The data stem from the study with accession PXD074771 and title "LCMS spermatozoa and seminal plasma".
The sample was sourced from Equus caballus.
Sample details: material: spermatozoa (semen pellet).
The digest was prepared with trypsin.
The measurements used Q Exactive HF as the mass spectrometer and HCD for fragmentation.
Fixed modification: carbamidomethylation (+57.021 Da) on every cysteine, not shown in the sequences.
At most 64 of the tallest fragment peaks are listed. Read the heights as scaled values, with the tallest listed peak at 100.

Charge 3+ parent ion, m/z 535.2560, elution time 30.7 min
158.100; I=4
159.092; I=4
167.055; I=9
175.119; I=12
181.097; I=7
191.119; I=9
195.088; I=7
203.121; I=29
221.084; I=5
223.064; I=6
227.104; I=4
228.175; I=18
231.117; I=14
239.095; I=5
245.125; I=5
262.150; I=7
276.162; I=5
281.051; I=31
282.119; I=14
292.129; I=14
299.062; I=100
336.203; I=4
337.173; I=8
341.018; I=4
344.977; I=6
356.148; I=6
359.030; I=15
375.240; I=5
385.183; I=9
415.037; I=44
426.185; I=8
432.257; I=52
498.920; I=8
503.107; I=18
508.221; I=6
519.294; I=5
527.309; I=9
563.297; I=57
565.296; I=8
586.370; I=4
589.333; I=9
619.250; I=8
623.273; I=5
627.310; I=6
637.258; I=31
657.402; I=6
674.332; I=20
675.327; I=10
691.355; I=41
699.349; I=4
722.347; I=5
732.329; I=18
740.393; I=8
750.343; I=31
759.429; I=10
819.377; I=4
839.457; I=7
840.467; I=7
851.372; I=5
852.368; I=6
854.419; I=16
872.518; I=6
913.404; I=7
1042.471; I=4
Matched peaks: 175.119 y1; 195.088 b2; 227.104 int. PE; 245.125 y2-17; 262.150 y2; 282.119 b3; 292.129 int. YQ; 337.173 y6-18(2+); 356.148 int. PEE; 375.240 y3; 432.257 y4; 563.297 y5; 619.250 b6-18; 637.258 b6; 674.332 y6-17; 691.355 y6; 722.347 a7; 732.329 b7-18; 750.343 b7; 854.419 y7; 913.404 b8
Possible sequences:
#1 GHSPEEIYQMGLSR 0.99
Chemical formula: C68H106N20O23S; Theoretical neutral mass: 1602.7460 Da; Share of listed intensity explained: 43%; Cleavages seen: 10 of 13; Stretches of unproven order: G1-H2, P4-E6